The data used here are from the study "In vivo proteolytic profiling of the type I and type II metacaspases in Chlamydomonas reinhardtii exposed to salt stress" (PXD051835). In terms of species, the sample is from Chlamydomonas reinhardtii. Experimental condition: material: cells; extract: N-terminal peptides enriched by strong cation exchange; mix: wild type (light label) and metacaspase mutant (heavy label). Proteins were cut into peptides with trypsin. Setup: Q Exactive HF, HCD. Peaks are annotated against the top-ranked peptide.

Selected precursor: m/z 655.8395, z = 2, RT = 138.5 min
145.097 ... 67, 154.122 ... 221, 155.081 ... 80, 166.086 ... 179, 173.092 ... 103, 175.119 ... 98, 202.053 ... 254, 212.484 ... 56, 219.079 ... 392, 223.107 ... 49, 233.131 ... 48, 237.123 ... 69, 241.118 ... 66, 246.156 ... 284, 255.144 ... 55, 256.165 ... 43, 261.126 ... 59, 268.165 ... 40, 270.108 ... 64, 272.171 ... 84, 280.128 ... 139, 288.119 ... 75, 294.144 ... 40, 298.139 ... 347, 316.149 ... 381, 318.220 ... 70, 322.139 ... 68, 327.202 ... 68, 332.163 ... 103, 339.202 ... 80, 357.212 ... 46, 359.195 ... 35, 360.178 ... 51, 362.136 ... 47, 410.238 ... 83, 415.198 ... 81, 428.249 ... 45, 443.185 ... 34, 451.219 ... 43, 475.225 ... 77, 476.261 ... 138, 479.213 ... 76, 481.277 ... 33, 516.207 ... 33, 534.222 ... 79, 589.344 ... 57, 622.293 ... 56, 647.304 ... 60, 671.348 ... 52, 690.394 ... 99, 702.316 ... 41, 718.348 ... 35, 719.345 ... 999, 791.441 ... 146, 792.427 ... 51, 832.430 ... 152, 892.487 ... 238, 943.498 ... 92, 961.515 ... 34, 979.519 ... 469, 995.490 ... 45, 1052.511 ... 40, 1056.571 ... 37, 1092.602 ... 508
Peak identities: 175.119 = y1; 272.171 = y2; 476.261 = y4; 589.344 = y5; 690.394 = y6; 791.441 = y7; 892.487 = y8; 979.519 = y9; 1092.602 = y10; 219.079 = b2; 332.163 = b3; 255.144 = y2-NH3; 961.515 = y9-H2O; 155.081 = b2-CH4SO; 268.165 = b3-CH4SO
Sequence: AM[+15.9949]LSTTTIGFPR
Match confidence: secure, 99%
Modified residues: oxidation on M2
Molecular formula: C57H95N15O18S
Calculated mass: 1309.6700 Da
Intensity explained: 33%
Cleavages seen: 9 of 11
Termini: one end was not made by the enzyme
Residues the ladder does not order: A1-M2, G9-F10